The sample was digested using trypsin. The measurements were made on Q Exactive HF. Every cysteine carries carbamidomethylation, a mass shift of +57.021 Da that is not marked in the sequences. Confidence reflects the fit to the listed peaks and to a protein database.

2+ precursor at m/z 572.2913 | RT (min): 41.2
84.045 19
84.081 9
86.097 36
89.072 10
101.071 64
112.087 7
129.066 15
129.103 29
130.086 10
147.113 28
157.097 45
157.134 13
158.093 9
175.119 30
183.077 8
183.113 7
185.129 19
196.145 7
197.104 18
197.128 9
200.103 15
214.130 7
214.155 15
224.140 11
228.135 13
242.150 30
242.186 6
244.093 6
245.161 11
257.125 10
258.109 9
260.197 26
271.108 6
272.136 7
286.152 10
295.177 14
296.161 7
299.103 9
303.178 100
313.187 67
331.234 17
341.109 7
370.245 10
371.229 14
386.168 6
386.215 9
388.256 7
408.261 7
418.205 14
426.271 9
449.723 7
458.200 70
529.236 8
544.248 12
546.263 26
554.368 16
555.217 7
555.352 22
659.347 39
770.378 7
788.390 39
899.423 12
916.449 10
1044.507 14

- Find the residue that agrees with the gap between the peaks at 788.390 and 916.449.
  The separation is 128.059, consistent with glutamine (Q) at residue mass 128.059.

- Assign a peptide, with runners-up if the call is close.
  VGAQELQDQR (prob. 99%)

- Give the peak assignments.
  y2 at 303.178; Q immonium at 101.071; b2 at 157.097; y5 at 659.347; y6 at 788.390; L/I immonium at 86.097; y1 at 175.119; a2 at 129.103; y4 at 546.263; E-H2O immonium at 84.045; y3 at 418.205; y9 at 1044.507; b3 at 228.135; y7-NH3 at 899.423; y2-NH3 at 286.152; GAQ internal at 257.125; y7 at 916.449; y1-NH3 at 158.093; y4-NH3 at 529.236; y7-H2O²⁺ at 449.723; R-NH3 immonium at 112.087; y6-H2O at 770.378; GAQE internal at 386.168